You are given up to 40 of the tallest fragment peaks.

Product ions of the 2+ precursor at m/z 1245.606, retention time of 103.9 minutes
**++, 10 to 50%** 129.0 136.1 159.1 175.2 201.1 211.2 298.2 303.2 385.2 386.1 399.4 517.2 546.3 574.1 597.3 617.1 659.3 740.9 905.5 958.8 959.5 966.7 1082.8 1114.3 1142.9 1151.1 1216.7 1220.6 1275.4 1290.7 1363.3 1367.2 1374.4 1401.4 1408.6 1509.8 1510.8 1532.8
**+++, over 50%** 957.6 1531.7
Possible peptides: {"SGLQWSDGQPLTAEDFVLGWQR": "highly likely, 90%"}
PTMs: none
Theoretical neutral mass: 2489.1975 Da
Intensity explained: 34%
Backbone bonds with an ion: 7 of 21
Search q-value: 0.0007
Precursor neutral mass: 2489.197 Da
Residues the ladder does not order: S1-Q4, W5-Q9, P10-T12, A13-D15, F16-L18, G19-W20
Identified fragments: {"W immonium": 159.1, "y1": 175.2, "y2": 303.2, "b4": 386.1, "y4": 546.3, "b6 or y5": 659.3, "y7": 905.5, "b9": 959.5, "y10": 1220.6, "y13": 1531.7, "y13 13C": 1532.8}

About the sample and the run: Enzymatic digestion was performed using trypsin. The mass spectrometer used was Orbitrap Fusion, with HCD as the fragmentation method. Fragment m/z values are accurate only to about 0.5.